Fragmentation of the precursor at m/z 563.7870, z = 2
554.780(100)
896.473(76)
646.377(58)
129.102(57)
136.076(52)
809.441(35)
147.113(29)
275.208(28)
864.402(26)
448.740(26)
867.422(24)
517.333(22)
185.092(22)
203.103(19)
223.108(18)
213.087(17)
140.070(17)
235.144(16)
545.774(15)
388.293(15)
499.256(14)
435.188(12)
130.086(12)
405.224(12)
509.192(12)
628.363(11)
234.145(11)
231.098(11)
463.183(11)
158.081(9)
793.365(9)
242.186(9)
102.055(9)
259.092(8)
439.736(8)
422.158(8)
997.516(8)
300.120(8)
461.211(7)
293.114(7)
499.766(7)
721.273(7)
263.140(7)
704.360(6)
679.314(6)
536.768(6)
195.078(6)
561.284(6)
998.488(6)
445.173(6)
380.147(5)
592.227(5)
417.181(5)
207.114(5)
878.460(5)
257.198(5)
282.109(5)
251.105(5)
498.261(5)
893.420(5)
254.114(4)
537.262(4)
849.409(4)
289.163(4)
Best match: ETSYEEIKK
ID confidence: firm
Formula: C49H79N11O19 | Calculated monoisotopic mass: 1125.5554 Da | Share of listed intensity explained: 71% | Bond coverage: 8 of 8 | Species: Cellulophaga lytica | Order not fixed by the main ion series: none
Assignments: y1 147.113; y2 275.208; y3 388.293; y4 517.333; y5 646.377; y6 809.441; y6^2+ 405.224; y7 896.473; y7^2+ 448.740; y8 997.516; b2 231.098; y1-H2O 129.102; y1-NH3 130.086; y2-H2O 257.198; y5-H2O 628.363; y7-H2O 878.460; y7-H2O^2+ 439.736; b2-H2O 213.087; b3-H2O 300.120; b4-H2O 463.183; b5-H2O 592.227; b6-H2O 721.273; a1 102.055; a2 203.103; p-H2O^2+ 554.780; int. SY-CO 223.108; int. IK 242.186; int. SY 251.105; int. EE 259.092; int. YE 293.114; int. SYE 380.147; int. YEE 422.158; imm Y 136.076

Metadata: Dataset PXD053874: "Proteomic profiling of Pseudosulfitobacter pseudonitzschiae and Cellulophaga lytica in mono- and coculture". The study covers Cellulophaga lytica and Pseudosulfitobacter pseudonitzschiae. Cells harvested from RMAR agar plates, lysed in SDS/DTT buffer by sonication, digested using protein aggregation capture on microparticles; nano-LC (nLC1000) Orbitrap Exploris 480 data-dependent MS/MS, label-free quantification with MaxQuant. Experimental condition: material: cells from agar colonies; medium: RMAR agar (1.2% agar). Proteolysis was carried out with trypsin. Tandem mass spectra were obtained on Orbitrap Exploris 480 by means of HCD fragmentation.